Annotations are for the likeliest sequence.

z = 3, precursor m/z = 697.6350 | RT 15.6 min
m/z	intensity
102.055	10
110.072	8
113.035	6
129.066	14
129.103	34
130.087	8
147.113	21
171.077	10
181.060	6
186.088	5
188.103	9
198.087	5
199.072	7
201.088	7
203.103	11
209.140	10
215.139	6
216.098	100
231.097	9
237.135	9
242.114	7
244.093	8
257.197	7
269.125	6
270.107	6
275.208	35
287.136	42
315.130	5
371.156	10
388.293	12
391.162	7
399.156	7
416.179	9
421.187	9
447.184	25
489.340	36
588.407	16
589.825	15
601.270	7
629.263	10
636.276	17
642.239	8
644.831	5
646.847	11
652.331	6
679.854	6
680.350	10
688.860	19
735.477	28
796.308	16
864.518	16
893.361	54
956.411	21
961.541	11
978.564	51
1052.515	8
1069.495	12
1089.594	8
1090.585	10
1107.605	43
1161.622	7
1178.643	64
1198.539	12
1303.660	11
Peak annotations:
* 147.11 = y1 +K
* 421.19 = y4 +C(+57.02)GG
* 636.28 = y6 +SQ
* 796.31 = y7 +C(+57.02)
* 893.36 = y8 +P
* 447.18 = y8^2
* 231.10 = b2 +TE
* 629.26 = b5 +FNH
* 956.41 = b8 +PTE
* 1069.50 = b9 +I
* 1198.54 = b10 +E
* 129.10 = y1-18
* 130.09 = y1-17
* 203.10 = a2
* 601.27 = a5
* 391.16 = int. EFN
* 102.06 = Imm-E
* 110.07 = Imm-H
Potential peptides:
  TEFNHPTEIEPC(+57.02)SQC(+57.02)GGK 99%
Calculated mass: 2089.8833 Da | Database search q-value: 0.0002 | Protein's organism: Vibrio cholerae | Precursor neutral mass: 2089.883 Da | Residues the ladder does not order: T1-E2, F3-H5, P6-E8, S13-Q14, C15-G17
Probably mixed in: TNAENEFVTIKK (2+, m/z 697.37): b2 216.10, y2 275.21, b3 287.14, y3 388.29, b4 416.18, y4 489.34, y5 588.41, y6 735.48, y7 864.52, y8 978.56, y9 1107.61, y10 1178.64

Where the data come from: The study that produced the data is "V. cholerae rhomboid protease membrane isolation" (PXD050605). Sampled organism(s): Vibrio cholerae O1 biovar El Tor str. N16961. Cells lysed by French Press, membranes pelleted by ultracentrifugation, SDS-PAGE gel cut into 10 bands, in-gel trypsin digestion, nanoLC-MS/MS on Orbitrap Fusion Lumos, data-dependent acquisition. Sample details: strain: N16961; material: membrane fraction; fraction: gel band 10. The proteins had been digested by trypsin. The data come from Orbitrap Fusion Lumos.